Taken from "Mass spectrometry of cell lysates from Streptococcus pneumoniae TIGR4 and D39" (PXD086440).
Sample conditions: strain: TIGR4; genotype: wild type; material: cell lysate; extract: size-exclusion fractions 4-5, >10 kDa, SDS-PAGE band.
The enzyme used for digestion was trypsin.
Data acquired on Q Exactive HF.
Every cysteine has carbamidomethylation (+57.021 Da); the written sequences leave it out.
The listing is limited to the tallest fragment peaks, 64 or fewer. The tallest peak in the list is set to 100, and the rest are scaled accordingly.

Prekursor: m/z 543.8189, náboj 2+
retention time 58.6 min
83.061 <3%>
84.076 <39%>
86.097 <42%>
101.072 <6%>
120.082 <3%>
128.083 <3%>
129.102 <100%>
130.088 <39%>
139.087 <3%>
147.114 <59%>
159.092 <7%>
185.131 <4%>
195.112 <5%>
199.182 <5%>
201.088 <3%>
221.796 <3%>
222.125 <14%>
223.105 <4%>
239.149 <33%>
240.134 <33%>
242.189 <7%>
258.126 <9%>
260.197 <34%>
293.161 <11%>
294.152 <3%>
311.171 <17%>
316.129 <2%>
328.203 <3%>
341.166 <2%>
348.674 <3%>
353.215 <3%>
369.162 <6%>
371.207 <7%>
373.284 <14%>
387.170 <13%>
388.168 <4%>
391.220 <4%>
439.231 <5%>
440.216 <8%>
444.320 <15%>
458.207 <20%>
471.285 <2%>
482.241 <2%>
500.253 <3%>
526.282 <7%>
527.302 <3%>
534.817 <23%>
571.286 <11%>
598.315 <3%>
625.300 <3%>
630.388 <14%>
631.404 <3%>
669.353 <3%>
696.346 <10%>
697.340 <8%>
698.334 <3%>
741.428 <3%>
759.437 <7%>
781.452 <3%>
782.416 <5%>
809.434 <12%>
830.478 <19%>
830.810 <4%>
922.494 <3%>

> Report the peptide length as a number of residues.
9 residues in total.

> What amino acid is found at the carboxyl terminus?
Lysine [K].

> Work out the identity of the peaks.
y1+ +K at 147.11; y2+ +L at 260.20; y3+ +L at 373.28; y4+ +A at 444.32; y5+ +W at 630.39; y6+ +E at 759.44; y7+ +A at 830.48; b3+ +QKA at 328.20; y1-H2O+ at 129.10; y1-NH3+ at 130.09; y2-H2O+ at 242.19; y6-H2O+ at 741.43; y8-NH3++ at 471.29; b2-H2O+ at 239.15; b2-NH3+ at 240.13; b3-NH3+ at 311.17; b4-H2O+ at 439.23; b4-NH3+ at 440.22; b5-H2O+ at 625.30; b6-H2O+ at 696.35; b6-NH3+ at 697.34; b6-H2O++ at 348.67; b7-H2O+ at 809.43; a1+ at 101.07; precursor-H2O++ at 534.82; internal AL at 185.13; internal AE at 201.09; internal WA at 258.13; internal EW at 316.13; internal WAL at 371.21; internal AEW at 387.17; internal AEWA at 458.21; internal EWAL at 500.25; L/I immonium at 86.10; W immonium at 159.09

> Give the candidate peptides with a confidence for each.
QKAEWALLK
Match confidence: confident, 99%

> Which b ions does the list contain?
b3.